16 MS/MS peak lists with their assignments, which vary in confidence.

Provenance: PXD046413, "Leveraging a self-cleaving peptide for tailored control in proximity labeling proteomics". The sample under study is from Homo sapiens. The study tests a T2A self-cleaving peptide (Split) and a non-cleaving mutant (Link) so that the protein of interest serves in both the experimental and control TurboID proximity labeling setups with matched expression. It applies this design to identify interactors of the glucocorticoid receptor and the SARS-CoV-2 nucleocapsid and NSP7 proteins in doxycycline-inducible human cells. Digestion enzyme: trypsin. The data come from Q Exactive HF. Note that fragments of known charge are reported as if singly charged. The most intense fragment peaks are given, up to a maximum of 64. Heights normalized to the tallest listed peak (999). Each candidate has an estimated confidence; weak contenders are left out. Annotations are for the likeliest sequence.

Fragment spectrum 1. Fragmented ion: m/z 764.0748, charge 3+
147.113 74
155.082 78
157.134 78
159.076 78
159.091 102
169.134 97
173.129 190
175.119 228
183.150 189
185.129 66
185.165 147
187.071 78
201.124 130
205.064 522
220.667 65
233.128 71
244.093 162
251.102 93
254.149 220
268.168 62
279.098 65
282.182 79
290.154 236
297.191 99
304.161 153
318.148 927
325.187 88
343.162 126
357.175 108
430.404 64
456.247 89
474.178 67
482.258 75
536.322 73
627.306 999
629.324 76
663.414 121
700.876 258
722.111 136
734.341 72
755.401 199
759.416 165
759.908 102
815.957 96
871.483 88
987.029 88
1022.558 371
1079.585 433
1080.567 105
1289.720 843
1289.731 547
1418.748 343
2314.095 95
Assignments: 155.082 -> int(GP); 175.119 -> y1; 205.064 -> b2; 244.093 -> int(DQ); 254.149 -> b3-CH4SO; 290.154 -> a3; 304.161 -> y2; 318.148 -> b3; 325.187 -> int(LGPG); 343.162 -> int(VDQ); 357.175 -> int(DQL); 627.306 -> y5; 700.876 -> y13-H2O 2+; 755.401 -> y6; 759.416 -> y14 2+; 815.957 -> y15 2+; 871.483 -> y16-NH3 2+; 987.029 -> y18 2+; 1022.558 -> y9; 1079.585 -> y10; 1289.720 -> y12; 1418.748 -> y13
Rank 1: M(+15.99)GLVDQLVEPLGPGLKPPEER
Estimated probability: 0.99
Other contenders: none in contention
PTMs: oxidation on M1
Share of listed intensity explained: 67%
Protein match: Trifunctional enzyme subunit alpha, mitochondrial (HADHA, P40939)
Organism: Homo sapiens
Observed mass: 2289.203 Da

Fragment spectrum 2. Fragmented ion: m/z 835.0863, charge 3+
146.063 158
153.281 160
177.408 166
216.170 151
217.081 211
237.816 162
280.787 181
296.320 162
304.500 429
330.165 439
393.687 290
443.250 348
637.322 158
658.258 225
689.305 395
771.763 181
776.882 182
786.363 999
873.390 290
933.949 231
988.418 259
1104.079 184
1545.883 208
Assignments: 217.081 -> b2; 330.165 -> b3; 393.687 -> y8 2+; 443.250 -> b4; 689.305 -> y7; 786.363 -> y8; 873.390 -> y9; 988.418 -> y10
Rank 1: TDLLIVLSDVEGLFDSPPGSDDAK
Estimated probability: 0.90
Other contenders: none in contention
PTMs: none
Share of listed intensity explained: 52%
Protein match: Delta-1-pyrroline-5-carboxylate synthase (ALDH18A1, P54886)
Organism: Homo sapiens
Observed mass: 2502.237 Da

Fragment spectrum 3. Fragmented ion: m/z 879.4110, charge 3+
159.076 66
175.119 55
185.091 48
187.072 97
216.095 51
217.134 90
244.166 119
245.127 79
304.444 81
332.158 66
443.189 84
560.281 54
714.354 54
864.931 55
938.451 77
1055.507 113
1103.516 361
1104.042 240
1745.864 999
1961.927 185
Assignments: 159.076 -> b2; 185.091 -> int(PS); 187.072 -> int(GE); 216.095 -> b3; 332.158 -> int(YPA); 864.931 -> y15-NH3 2+; 1103.516 -> y19 2+; 1745.864 -> y15
Rank 1: SAGASGEM(+15.99)PSQPYPAPVYSQPEELK
Estimated probability: 0.60
Other contenders: none in contention
Observed mass: 2635.211 Da

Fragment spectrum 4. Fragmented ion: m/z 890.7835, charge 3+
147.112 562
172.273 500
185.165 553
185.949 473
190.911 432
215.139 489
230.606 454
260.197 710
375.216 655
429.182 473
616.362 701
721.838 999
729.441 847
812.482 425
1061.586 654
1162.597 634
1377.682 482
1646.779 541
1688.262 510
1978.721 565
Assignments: 147.112 -> y1; 215.139 -> int(LT); 260.197 -> y2; 375.216 -> y3; 616.362 -> y5; 729.441 -> y6; 812.482 -> y7-CH4SO; 1061.586 -> y9; 1162.597 -> y10
Rank 1: GPTGVIATTM(+15.99)TDSFLTGQM(+15.99)LLQDLK
Estimated probability: 0.90
Other contenders: none in contention
PTMs: oxidation on M10 and oxidation on M19
Share of listed intensity explained: 49%
Protein match: NADPH:adrenodoxin oxidoreductase, mitochondrial (FDXR, P22570)
Organism: Homo sapiens
Observed mass: 2669.329 Da

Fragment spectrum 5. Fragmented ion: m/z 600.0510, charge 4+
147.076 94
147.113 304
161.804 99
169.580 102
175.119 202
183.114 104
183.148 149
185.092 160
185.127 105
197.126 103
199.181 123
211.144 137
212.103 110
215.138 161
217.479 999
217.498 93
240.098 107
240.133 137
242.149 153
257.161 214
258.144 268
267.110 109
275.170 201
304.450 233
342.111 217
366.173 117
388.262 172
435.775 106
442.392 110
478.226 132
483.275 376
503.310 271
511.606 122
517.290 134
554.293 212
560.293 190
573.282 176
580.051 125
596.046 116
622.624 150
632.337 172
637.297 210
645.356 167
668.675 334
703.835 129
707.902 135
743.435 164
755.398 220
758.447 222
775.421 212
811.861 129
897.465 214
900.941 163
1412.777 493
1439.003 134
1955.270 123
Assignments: 147.113 -> y1; 212.103 -> b2-H2O; 257.161 -> y2-H2O; 258.144 -> y2-NH3; 275.170 -> y2; 388.262 -> y3; 517.290 -> y13 3+; 560.293 -> y14 3+; 645.356 -> y5; 758.447 -> y6; 775.421 -> y13 2+; 811.861 -> b14-NH3 2+; 897.465 -> y15 2+; 1412.777 -> y12
Rank 1: QTM(+15.99)QVDEHARPQTTLEQLQK
Estimated probability: 0.90
Other contenders: none in contention
PTMs: oxidation on M3
Share of listed intensity explained: 29%
Protein match: 3-ketoacyl-CoA thiolase, mitochondrial (ACAA2, P42765)
Organism: Homo sapiens
Observed mass: 2396.175 Da

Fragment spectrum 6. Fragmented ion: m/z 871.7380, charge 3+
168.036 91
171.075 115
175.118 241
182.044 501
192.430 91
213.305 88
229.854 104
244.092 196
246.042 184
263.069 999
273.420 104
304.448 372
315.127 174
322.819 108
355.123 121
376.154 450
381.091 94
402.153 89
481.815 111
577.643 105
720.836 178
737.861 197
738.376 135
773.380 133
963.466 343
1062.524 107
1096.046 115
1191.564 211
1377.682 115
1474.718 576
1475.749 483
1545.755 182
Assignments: 175.118 -> y1; 263.069 -> b2; 315.127 -> int(AQD); 376.154 -> b3; 737.861 -> y13 2+; 773.380 -> y14 2+; 963.466 -> y8; 1062.524 -> y9; 1191.564 -> y10; 1377.682 -> y12; 1474.718 -> y13; 1545.755 -> y14
Rank 1: DM(+15.99)LYSAQDQAPSVEVTDEDTVKR
Estimated probability: 0.90
Other contenders: none in contention
PTMs: oxidation on M2
Share of listed intensity explained: 52%
Protein match: Solute carrier family 53 member 1 (XPR1, Q9UBH6)
Organism: Homo sapiens
Observed mass: 2612.192 Da

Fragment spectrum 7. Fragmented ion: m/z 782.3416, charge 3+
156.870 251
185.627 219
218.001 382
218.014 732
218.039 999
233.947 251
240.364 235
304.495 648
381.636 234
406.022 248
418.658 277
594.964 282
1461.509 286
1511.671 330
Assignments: 1511.671 -> y14
Rank 1: GC[+71.0371]AREMDATPMPPAPSC[+71.0371]PSER
Estimated probability: 0.60
Other contenders: none in contention
Observed mass: 2344.003 Da

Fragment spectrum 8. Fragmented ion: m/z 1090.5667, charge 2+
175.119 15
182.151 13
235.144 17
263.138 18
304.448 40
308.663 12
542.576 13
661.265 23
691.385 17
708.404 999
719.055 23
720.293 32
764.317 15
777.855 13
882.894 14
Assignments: 235.144 -> int(YV-CO); 263.138 -> int(YV); 708.404 -> y6
Rank 1: ALLSSKPTNDGTC[+71.0371]IEIGYVK
Estimated probability: 0.60
Other contenders: none in contention
Observed mass: 2179.119 Da

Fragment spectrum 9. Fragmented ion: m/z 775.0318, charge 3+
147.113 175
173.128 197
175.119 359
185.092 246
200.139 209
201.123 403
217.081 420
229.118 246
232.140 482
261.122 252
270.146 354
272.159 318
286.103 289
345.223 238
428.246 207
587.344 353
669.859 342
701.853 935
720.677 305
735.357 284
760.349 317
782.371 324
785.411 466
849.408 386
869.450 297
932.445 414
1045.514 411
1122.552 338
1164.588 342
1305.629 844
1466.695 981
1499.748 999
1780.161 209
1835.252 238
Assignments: 173.128 -> a2; 175.119 -> y1; 201.123 -> b2; 232.140 -> y2; 270.146 -> b3-H2O; 345.223 -> y3; 587.344 -> y5; 782.371 -> y13 2+; 785.411 -> y7-CH4SO; 849.408 -> y7; 932.445 -> y8-CH4SO; 1466.695 -> y12; 1499.748 -> y13-CH4SO
Rank 1: LSSEVEDPPPYLM(+15.99)M(+15.99)DELLGR
Estimated probability: 0.90
Other contenders: none in contention
PTMs: oxidation on M13 and oxidation on M14
Share of listed intensity explained: 45%
Protein match: Mitochondrial tRNA methylthiotransferase CDK5RAP1 (CDK5RAP1, Q96SZ6)
Organism: Homo sapiens
Observed mass: 2322.074 Da

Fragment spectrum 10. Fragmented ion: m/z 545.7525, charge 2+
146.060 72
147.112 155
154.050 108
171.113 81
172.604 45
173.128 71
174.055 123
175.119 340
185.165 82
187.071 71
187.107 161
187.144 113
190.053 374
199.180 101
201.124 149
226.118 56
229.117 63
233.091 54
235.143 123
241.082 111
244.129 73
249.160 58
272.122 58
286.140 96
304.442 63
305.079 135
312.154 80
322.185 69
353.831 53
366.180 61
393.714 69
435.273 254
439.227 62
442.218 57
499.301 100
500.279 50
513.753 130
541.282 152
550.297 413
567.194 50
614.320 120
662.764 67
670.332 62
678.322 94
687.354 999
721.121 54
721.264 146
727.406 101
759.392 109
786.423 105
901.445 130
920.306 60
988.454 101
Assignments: 175.119 -> y1; 190.053 -> b1; 201.124 -> int(DL-CO); 229.117 -> int(DL); 241.082 -> b2-CH4SO; 305.079 -> b2; 322.185 -> y2; 393.714 -> y6 2+; 435.273 -> y3; 442.218 -> y7-H2O 2+; 513.753 -> prec-CH4SO 2+; 550.297 -> y4; 670.332 -> y5-NH3; 687.354 -> y5; 786.423 -> y6; 901.445 -> y7
Rank 1: (+42.01)-M(+15.99)DVHDLFR
Estimated probability: 0.99
Other contenders: none in contention
PTMs: acetylation on the N-terminus and oxidation on M1
Share of listed intensity explained: 52%
Protein match: Probable ATP-dependent RNA helicase DDX52 (DDX52, Q9Y2R4)
Organism: Homo sapiens
Observed mass: 1089.490 Da

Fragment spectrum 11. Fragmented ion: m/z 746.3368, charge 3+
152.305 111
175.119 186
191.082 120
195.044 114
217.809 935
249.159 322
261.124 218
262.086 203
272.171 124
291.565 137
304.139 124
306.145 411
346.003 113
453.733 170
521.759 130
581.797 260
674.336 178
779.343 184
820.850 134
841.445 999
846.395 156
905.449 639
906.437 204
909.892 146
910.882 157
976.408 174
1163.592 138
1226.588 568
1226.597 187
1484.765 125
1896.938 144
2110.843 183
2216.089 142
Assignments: 175.119 -> y1; 306.145 -> b3; 521.759 -> y9 2+; 905.449 -> y8; 909.892 -> y16 2+; 1226.597 -> y11
Rank 1: AAYLNM(+15.99)SEDPSHPSM(+15.99)ALNTR
Estimated probability: 0.90
Other contenders: none in contention
PTMs: oxidation on M6 and oxidation on M15
Share of listed intensity explained: 21%
Protein match: Chromodomain-helicase-DNA-binding protein 4 (CHD4, Q14839)
Organism: Homo sapiens
Observed mass: 2235.989 Da

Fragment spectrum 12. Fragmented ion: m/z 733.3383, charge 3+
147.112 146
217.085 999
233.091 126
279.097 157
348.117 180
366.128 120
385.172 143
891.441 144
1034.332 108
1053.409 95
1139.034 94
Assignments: 147.112 -> y1; 217.085 -> b2
Rank 1: TDLMKAPMVIMDWEEC[+71.0371]SK
Estimated probability: 0.60
Other contenders: none in contention
Observed mass: 2196.993 Da

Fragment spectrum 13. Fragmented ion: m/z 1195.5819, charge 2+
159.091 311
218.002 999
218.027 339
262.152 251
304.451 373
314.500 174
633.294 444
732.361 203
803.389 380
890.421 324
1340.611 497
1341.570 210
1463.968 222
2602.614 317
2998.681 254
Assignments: 262.152 -> y2; 732.361 -> b6
Rank 1: C[+71.0371]VVC[+71.0371]GKVC[+71.0371]DDSGVIRLHMSR
Estimated probability: 0.60
Other contenders: none in contention
Observed mass: 2389.149 Da

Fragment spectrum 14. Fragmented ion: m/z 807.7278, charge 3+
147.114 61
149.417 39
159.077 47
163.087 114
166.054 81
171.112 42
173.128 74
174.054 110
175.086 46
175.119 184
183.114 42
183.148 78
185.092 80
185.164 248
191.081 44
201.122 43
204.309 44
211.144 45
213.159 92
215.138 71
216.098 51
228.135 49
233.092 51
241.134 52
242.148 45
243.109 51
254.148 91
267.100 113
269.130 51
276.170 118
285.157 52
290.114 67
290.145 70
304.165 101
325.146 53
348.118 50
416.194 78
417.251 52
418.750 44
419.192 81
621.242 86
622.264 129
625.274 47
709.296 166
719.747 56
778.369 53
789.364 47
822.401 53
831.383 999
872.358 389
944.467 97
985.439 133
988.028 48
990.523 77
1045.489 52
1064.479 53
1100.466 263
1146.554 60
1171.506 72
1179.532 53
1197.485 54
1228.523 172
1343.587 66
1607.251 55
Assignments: 175.119 -> y1; 185.164 -> a2; 213.159 -> b2; 290.145 -> y2; 416.194 -> y7 2+; 419.192 -> y3; 621.242 -> y5; 831.383 -> y7; 944.467 -> y8; 1146.554 -> y10
Rank 1: VINAAHSFYNGTTTLPISDEDR
Estimated probability: 0.90
Other contenders: none in contention
PTMs: none
Share of listed intensity explained: 32%
Protein match: GMP synthase [glutamine-hydrolyzing] (GMPS, P49915)
Organism: Homo sapiens
Observed mass: 2420.162 Da

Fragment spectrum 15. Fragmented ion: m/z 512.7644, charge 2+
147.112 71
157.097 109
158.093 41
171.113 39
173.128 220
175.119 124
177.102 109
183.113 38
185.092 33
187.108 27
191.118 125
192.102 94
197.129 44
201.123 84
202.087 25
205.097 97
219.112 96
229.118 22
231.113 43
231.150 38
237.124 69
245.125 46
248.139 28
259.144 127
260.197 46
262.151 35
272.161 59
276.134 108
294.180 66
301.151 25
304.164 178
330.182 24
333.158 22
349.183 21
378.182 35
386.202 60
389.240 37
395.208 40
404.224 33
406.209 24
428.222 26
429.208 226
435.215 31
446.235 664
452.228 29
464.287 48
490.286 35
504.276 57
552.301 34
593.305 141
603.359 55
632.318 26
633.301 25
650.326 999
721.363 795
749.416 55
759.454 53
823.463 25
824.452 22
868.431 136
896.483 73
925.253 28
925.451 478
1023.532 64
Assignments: 157.097 -> b2; 158.093 -> y1-NH3; 175.119 -> y1; 177.102 -> int(GF-CO); 185.092 -> int(PS); 191.118 -> int(FA-CO); 205.097 -> int(GF); 219.112 -> int(FA); 245.125 -> y2-NH3; 262.151 -> y2; 276.134 -> int(GFA); 304.164 -> b3; 333.158 -> int(GFAG); 349.183 -> y3; 428.222 -> y4-H2O; 429.208 -> y4-NH3; 446.235 -> y4; 593.305 -> y5; 632.318 -> y6-H2O; 633.301 -> y6-NH3; 650.326 -> y6; 721.363 -> y7; 868.431 -> y8; 925.451 -> y9
Rank 1: VGFAGFPSSR
Estimated probability: 0.99
Other contenders: none in contention
PTMs: none
Share of listed intensity explained: 70%
Protein match: Protein AHNAK2 (AHNAK2, Q8IVF2)
Organism: Homo sapiens
Observed mass: 1023.514 Da

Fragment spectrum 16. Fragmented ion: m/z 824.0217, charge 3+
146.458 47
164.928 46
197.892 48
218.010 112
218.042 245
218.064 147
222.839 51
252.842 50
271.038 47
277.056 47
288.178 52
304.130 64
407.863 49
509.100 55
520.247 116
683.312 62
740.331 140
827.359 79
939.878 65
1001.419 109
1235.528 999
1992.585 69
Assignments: 1235.528 -> b12
Rank 1: (-17.03)-QQREAGGNPEGQEEGASGGESAWR
Estimated probability: 0.60
Other contenders: none in contention
Observed mass: 2469.043 Da